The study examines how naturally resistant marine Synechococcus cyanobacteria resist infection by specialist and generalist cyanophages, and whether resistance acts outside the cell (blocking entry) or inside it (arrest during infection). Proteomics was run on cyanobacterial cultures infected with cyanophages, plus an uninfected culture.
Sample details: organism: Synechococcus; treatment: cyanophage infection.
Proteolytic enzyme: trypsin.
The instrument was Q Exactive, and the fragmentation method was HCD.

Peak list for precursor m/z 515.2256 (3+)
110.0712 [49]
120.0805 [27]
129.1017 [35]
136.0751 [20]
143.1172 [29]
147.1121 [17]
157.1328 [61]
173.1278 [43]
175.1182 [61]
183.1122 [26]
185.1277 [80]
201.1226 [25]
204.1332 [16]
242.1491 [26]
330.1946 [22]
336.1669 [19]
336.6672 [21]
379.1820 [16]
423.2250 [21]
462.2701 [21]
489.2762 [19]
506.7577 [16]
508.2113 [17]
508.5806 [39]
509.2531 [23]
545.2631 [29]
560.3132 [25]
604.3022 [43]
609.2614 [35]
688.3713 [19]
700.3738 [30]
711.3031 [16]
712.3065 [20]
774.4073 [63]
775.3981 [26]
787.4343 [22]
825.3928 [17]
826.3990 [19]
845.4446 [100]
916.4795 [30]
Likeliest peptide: SM[Oxidation]ETELEVTEGM[Oxidation]R
P(correct): 90%
Mass error: +0.5 ppm
Share of listed intensity explained: 10%
Assignments: {"y1": 175.1182, "y3": 379.1820, "y4": 508.2113, "y5": 609.2614}
Another precursor seems to contribute: LAAGLDNVTR (2+, m/z 515.29): b2 185.1277, y4 489.2762, y5 604.3022, y7 774.4073, y8 845.4446, y9 916.4795